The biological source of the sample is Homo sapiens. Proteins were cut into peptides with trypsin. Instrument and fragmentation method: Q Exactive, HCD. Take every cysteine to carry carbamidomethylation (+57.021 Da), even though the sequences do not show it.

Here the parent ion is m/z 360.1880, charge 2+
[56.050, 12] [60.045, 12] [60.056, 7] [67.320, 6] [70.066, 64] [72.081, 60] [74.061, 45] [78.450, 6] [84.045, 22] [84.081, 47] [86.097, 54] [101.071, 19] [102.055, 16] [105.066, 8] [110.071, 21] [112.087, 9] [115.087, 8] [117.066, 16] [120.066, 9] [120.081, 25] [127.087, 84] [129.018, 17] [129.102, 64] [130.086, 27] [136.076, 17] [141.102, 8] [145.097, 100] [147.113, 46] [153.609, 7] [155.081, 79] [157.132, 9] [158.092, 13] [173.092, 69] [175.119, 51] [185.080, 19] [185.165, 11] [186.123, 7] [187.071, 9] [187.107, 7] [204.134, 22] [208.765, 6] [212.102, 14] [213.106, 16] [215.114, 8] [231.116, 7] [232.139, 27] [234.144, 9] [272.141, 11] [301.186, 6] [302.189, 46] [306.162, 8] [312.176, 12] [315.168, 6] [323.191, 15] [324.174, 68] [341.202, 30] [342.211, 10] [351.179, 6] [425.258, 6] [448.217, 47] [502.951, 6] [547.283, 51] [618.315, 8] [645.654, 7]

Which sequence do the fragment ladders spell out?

Given a precursor m/z of 360.1880 and a charge of 2+, the neutral mass equals 718.361 Da.

For the y series, read from the C-terminus and start from water plus a proton (19.018):
y1 175.119: +156.101 = R
y2 232.139: +57.020 = G
y4 448.217: +216.078 = possibly D + T, or E + S (order not shown)
y5 547.283: +99.066 = V
y6 618.315: +71.032 = A
Whole peptide (MH+) minus the last y ion: 101.05 = T

That gives TAV(216.078 Da)GR; these steps do not settle the rest.

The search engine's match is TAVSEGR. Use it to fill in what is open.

The gap of 216.078 is SE, calculated 216.075.
Calculated mass 718.361 Da; observed 718.361 Da.

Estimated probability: 98%
Fragment assignments:
60.045: immonium S
72.081: immonium V
74.061: a1
84.045: immonium E-H2O
102.055: immonium E
112.087: immonium R-NH3
145.097: a2
155.081: b2-H2O
158.092: y1-NH3
173.092: b2
175.119: y1
215.114: y2-NH3
232.139: y2
351.179: precursor-H2O++
448.217: y4
547.283: y5
618.315: y6